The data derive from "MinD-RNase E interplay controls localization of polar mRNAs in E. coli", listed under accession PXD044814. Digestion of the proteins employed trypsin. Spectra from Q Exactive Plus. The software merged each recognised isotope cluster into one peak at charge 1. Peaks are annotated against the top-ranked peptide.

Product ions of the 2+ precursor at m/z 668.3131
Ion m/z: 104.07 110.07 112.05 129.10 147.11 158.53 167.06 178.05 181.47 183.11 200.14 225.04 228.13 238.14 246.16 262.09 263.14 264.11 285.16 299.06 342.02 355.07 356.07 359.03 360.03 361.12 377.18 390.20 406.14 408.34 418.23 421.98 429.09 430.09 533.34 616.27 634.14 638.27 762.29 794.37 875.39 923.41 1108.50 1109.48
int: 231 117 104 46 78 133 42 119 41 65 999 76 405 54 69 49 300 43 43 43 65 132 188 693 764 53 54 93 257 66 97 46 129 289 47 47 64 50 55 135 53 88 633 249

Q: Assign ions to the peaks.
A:
- y(1), 147.11
- y(4), 418.23
- y(7), 794.37
- y(8), 923.41
- y(10), 1108.50
- b(2), 228.13
- b(3), 285.16
- y(1)-18, 129.10
- a(2), 200.14

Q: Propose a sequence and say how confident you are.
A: NLGQENFDAAEK
Conf.: 0.99

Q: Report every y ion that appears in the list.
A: y1, y4, y7, y8 and y10.

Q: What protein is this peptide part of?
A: Guanosine-5'-triphosphate,3'-diphosphate pyrophosphatase (gppA, Q8XAT5), residues 176 to 187.

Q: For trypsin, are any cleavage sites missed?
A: Zero.